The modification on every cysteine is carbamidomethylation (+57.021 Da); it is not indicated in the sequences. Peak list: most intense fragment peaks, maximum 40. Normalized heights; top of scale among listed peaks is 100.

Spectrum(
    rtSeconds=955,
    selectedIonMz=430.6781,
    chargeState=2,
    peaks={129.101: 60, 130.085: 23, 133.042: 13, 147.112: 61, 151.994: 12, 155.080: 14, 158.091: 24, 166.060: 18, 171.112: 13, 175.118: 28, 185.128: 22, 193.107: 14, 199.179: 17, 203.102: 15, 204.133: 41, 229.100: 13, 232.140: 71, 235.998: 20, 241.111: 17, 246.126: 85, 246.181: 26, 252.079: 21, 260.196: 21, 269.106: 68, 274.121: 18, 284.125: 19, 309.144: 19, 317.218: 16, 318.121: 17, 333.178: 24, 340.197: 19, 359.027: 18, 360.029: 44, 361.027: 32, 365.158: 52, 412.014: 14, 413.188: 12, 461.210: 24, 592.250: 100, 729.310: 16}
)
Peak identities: y1+ +R at 175.118, y2+ +G at 232.140, y4+ +ND at 461.210, y5+ +M at 592.250, y6+ +H at 729.310, y6++ at 365.158, b2+ +MH at 269.106, y1-NH3+ at 158.091, a2+ at 241.111
Proposed peptide: MHMNDGR
Match probability: 0.99
Runners-up: nothing close
Chemical formula: C32H53N13O11S2
Theoretical neutral mass: 859.3429 Da
Mass error: -1.4 ppm
Share of listed intensity explained: 35%
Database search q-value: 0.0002
Source protein: UDP-glucuronic acid decarboxylase 1 (UXS1, Q8NBZ7)
Neutral mass: 859.342 Da

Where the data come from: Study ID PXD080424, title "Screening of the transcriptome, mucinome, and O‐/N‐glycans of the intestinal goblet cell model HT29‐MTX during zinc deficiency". This sample is of Homo sapiens origin. The peptides come from proteins digested with trypsin. The instrument in this experiment was Orbitrap Eclipse; ions were fragmented by HCD.